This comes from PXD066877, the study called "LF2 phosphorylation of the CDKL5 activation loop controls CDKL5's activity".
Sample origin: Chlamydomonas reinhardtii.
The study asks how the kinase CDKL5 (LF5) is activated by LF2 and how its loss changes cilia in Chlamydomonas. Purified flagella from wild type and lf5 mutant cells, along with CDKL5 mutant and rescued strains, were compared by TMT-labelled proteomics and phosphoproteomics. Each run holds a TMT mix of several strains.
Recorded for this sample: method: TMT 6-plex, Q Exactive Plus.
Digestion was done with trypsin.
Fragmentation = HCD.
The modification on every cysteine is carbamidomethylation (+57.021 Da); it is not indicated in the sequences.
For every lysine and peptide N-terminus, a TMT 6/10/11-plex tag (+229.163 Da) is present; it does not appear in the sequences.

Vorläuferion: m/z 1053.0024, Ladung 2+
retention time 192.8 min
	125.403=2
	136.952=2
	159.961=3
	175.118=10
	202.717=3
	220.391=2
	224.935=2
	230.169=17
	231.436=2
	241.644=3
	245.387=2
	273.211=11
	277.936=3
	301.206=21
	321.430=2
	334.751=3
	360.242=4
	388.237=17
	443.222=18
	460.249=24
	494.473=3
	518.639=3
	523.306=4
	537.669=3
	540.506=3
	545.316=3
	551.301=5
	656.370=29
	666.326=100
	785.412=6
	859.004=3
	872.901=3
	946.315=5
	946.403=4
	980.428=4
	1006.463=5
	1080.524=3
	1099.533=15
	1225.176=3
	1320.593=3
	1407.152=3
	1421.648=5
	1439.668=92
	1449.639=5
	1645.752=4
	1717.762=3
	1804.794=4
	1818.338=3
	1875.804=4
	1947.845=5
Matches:
#1 ASYDPNEGQEEPVPSTR (firm)
Modified residues: only the fixed ones | Chemical formula: C86[13C]4H138N23[15N]O34 | Precursor error: -0.4 ppm | Matched intensity: 83% | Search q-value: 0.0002 | Source protein: Tubby C-terminal domain-containing protein (CHLRE_12g520650v5, A8J5Y5) | Species: Chlamydomonas reinhardtii | Order not fixed by the main ion series: P5-E7, G8-E10, P12-V13, P14-T16
Matched peaks:
	125.403=2 = unassigned
	136.952=2 = unassigned
	159.961=3 = unassigned
	175.118=10 = y1
	202.717=3 = unassigned
	220.391=2 = unassigned
	224.935=2 = unassigned
	230.169=17 = whole tag
	231.436=2 = unassigned
	241.644=3 = unassigned
	245.387=2 = unassigned
	273.211=11 = a1
	277.936=3 = unassigned
	301.206=21 = b1
	321.430=2 = unassigned
	334.751=3 = unassigned
	360.242=4 = a2
	388.237=17 = b2
	443.222=18 = y4-NH3
	460.249=24 = y4
	494.473=3 = unassigned
	518.639=3 = unassigned
	523.306=4 = a3
	537.669=3 = unassigned
	540.506=3 = unassigned
	545.316=3 = unassigned
	551.301=5 = b3
	656.370=29 = y6
	666.326=100 = b4
	785.412=6 = y7
	859.004=3 = unassigned
	872.901=3 = unassigned
	946.315=5 = unassigned
	946.403=4 = unassigned
	980.428=4 = unassigned
	1006.463=5 = b7
	1080.524=3 = unassigned
	1099.533=15 = y10
	1225.176=3 = unassigned
	1320.593=3 = b10
	1407.152=3 = unassigned
	1421.648=5 = y13-H2O
	1439.668=92 = y13
	1449.639=5 = b11
	1645.752=4 = b13
	1717.762=3 = y15
	1804.794=4 = y16
	1818.338=3 = unassigned
	1875.804=4 = unassigned
	1947.845=5 = unassigned